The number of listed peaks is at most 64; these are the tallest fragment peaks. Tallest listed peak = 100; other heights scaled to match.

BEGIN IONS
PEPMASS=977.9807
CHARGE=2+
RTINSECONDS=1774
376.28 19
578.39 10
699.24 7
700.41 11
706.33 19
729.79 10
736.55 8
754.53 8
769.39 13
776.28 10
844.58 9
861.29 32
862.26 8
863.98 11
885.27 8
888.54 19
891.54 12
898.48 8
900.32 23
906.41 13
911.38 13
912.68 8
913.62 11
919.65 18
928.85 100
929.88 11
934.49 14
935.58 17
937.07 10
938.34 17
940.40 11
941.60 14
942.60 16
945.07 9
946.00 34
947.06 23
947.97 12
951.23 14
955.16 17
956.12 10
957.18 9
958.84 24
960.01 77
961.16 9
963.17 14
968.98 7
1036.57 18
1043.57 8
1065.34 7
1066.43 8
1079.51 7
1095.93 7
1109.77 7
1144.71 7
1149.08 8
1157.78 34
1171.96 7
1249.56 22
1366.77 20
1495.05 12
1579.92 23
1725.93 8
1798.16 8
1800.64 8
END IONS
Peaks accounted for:
376.28	y1
578.39	y3
706.33	y5
1036.57	y7
1366.77	y10
919.65	b6
1079.51	b7
1249.56	b8
1579.92	b12
968.98	precursor-H2O++
Possible peptides:
1) (+229.16)-C(+57.02)AQGC(+57.02)IC(+57.02)K(+42.01)GASDK(+229.16) (90%)
Modified residues: a TMT 6/10/11-plex tag on the N-terminus, carbamidomethylation on C1, carbamidomethylation on C5, carbamidomethylation on C7, acetylation on K8 and a TMT 6/10/11-plex tag on K13 | Elemental formula: C73[13C]8H137N21[15N]2O26S3 | Calculated mass: 1953.9476 Da | Error: -0.4 ppm | Intensity explained: 16% | Species: Homo sapiens

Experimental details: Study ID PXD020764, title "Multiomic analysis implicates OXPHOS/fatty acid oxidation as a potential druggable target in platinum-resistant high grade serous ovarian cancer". The sample derives from Homo sapiens. Sample details: material: cells; health: high grade serous ovarian cancer; extract: acetyl-lysine peptide enrichment (acetylome); multiplexed conditions: cell line pairs (platinum-sensitive and resistant), carboplatin 8 h, 24 h or vehicle, plus bridge channel. Peptides were produced with trypsin as the protease. Instrument: Orbitrap Fusion, CID. Fragment tolerance: 0.5 m/z.